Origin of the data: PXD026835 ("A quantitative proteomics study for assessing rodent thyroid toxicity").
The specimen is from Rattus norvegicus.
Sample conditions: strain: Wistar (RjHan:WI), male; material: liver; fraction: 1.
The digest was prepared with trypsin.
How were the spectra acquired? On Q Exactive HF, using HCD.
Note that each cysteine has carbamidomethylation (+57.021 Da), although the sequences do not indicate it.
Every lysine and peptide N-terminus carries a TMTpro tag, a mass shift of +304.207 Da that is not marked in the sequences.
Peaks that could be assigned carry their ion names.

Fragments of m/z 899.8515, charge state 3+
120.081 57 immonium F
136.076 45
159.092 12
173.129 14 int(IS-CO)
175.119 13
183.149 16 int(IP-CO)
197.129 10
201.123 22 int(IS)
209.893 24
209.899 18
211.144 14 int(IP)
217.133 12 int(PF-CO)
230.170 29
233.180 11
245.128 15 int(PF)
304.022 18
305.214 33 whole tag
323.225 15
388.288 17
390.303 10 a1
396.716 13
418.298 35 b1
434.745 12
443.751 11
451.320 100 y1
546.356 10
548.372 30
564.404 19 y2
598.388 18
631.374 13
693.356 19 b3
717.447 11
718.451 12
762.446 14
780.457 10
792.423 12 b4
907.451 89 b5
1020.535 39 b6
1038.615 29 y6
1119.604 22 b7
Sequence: ICDVDLVISLNIPFETLK
Probability correct: 0.99
Modified residues: only the fixed ones
Elemental formula: C111[13C]14H207N23[15N]4O35S
Error: +0.3 ppm
Share of listed intensity explained: 60%
Bonds covered: 9 of 17
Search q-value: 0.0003
Observed mass: 2696.533 Da
Order not shown by the fragments: C2-D3, I8-I12, P13-T16